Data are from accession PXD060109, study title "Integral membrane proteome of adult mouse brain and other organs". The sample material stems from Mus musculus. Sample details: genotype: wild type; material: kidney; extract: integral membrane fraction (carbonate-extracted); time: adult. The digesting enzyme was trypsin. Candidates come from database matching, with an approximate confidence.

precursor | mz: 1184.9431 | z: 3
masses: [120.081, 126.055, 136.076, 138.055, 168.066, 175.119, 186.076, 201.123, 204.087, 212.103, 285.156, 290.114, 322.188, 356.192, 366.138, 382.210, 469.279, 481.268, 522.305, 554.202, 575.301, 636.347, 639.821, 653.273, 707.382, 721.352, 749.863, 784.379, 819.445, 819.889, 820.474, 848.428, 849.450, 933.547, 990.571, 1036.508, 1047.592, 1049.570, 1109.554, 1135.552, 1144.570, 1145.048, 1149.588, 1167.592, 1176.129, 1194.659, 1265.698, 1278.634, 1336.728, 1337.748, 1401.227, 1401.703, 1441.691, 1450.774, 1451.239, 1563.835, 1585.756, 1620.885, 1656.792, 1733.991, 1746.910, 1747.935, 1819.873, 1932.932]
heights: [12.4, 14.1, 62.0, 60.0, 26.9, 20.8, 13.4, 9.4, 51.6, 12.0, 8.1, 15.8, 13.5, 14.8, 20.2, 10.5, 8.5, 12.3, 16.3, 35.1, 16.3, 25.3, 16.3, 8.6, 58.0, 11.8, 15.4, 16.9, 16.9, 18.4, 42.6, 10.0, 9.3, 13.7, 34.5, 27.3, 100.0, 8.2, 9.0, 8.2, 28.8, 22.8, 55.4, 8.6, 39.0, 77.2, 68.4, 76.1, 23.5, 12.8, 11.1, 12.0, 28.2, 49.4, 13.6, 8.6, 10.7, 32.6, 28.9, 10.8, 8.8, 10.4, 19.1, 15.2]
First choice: [Gln->pyro-Glu]-QLPESDRNLLEYGSAYIGLNAAFGGLIANSLFR
Confidence: high, 99%
Other possibilities: none close
Elemental formula: C161H246N42O49
Mass error: +0.7 ppm
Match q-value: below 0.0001
Protein: Transmembrane protein 126A (Tmem126a, Q9D8Y1)
Organism: Mus musculus
Neutral mass: 3551.807 Da
Peaks accounted for: y10 = 1047.592; y11 = 1194.659; b11 = 1278.634; y12 = 1265.698; Y immonium = 136.076; y6 = 707.382; b10 = 1149.588; y14 = 1450.774; y7 = 820.474; y9 = 990.571; y16 = 1620.885; b15 = 1656.792; b21²⁺ = 1144.570; b12 = 1441.691; b9 = 1036.508; y5 = 636.347; y13 = 1336.728; y1 = 175.119; b16 = 1819.873; b15-H2O²⁺ = 819.889; b14-H2O²⁺ = 784.379; y4 = 522.305; b10²⁺ = 575.301; b11²⁺ = 639.821; b13²⁺ = 749.863; b17 = 1932.932; GLNA internal = 356.192; y8 = 933.547; y2 = 322.188; F immonium = 120.081; b12²⁺ = 721.352; y17 = 1733.991; b14 = 1585.756; SL internal = 201.123; b6 = 653.273; b21-H2O²⁺ = 1135.552; GLN internal = 285.156